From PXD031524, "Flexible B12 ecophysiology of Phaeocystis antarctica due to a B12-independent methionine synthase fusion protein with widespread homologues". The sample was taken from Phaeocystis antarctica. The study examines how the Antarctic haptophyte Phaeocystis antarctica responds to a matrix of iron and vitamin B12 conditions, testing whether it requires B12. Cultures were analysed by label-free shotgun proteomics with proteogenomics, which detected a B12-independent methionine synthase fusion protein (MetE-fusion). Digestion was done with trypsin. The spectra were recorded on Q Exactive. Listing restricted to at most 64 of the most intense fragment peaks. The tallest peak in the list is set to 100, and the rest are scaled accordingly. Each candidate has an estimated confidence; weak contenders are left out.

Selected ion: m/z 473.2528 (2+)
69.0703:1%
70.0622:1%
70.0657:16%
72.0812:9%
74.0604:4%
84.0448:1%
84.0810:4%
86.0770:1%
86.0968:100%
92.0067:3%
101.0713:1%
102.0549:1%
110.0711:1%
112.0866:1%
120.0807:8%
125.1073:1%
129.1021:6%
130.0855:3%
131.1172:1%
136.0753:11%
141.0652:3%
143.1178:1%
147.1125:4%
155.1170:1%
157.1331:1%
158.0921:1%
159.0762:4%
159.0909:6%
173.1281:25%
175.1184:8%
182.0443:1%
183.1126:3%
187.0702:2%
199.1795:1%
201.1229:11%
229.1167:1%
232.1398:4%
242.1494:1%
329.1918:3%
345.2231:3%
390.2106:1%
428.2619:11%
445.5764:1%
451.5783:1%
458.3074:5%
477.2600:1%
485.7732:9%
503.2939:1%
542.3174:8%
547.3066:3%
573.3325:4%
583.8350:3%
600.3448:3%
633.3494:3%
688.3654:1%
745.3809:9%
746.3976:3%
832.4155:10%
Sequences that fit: {"LSGDDLIGR": 0.99}
PTMs: none | Molecular formula: C39H68N12O15 | Precursor error: -1.8 ppm | Bond coverage: 8 of 8 | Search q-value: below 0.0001 | Observed mass: 944.491 Da | Residues the ladder does not order: none
Fragment ions: 86.0968 is imm(L/I), 112.0866 is imm(R-17), 158.0921 is y1-17, 173.1281 is a2, 175.1184 is y1, 183.1126 is b2-18, 201.1229 is b2, 229.1167 is int(DL), 232.1398 is y2, 345.2231 is y3, 458.3074 is y4, 573.3325 is y5, 688.3654 is y6, 745.3809 is y7, 832.4155 is y8